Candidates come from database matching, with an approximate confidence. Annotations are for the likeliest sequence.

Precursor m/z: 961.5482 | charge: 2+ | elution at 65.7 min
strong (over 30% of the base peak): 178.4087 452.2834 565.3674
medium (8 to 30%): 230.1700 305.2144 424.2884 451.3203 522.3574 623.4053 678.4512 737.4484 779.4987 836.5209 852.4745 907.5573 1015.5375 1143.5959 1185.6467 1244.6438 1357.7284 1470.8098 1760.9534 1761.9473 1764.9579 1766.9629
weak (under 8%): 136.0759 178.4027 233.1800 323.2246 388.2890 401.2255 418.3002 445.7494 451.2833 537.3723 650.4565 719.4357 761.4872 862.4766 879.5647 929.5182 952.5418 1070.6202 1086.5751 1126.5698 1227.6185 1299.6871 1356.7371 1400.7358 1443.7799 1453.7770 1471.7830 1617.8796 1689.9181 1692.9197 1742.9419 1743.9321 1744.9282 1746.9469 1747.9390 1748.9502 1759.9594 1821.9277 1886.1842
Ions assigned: 451.3203: y1, 522.3574: y2, 623.4053: y3, 737.4484: y4, 852.4745: y5, 1015.5375: y6, 1086.5751: y7, 1143.5959: y8, 1244.6438: y9, 1357.7284: y10, 1470.8098: y11, 452.2834: b1, 565.3674: b2, 678.4512: b3, 779.4987: b4, 836.5209: b5, 907.5573: b6, 1070.6202: b7, 1185.6467: b8, 1299.6871: b9, 1400.7358: b10, 1471.7830: b11, 719.4357: y4-H2O, 1126.5698: y8-NH3, 1227.6185: y9-NH3, 761.4872: b4-H2O, 1453.7770: b11-H2O, 424.2884: a1, 537.3723: a2, 650.4565: a3, 879.5647: a6, 1443.7799: a11, 952.5418: parent-H2O++, 136.0759: imm. Y, 305.2144: tag ion
Candidates, best first:
* (tmtpro)-FLLTGAYDNTAK(tmtpro) - 0.99
Mods: a TMTpro tag on the N-terminus and a TMTpro tag on K12
Calculated mass: 1921.0806 Da
Precursor mass error: +0.6 ppm
Intensity explained: 60%
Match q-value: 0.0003
Protein: U4/U6 small nuclear ribonucleoprotein Prp4 (PRPF4, O43172)
Location: 464-475
Organism: Homo sapiens
Observed mass: 1921.082 Da
Order taken from the database: none

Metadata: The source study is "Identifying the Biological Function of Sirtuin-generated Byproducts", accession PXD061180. The analysed material came from Homo sapiens. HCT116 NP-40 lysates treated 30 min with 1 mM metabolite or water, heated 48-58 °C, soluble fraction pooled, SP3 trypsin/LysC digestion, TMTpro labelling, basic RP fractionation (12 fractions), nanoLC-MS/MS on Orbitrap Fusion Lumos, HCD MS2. The sample: strain: HCT116; material: cell lysate; extract: soluble fraction after 48-58 °C heat gradient; multiplexed treatments: water control, O-acetyl-ADP-ribose, ADP-ribose, nicotinamide, NAD, AMP (1 mM each). The digestion used trypsin. Fragment spectra were generated by HCD and measured on Orbitrap Fusion Lumos.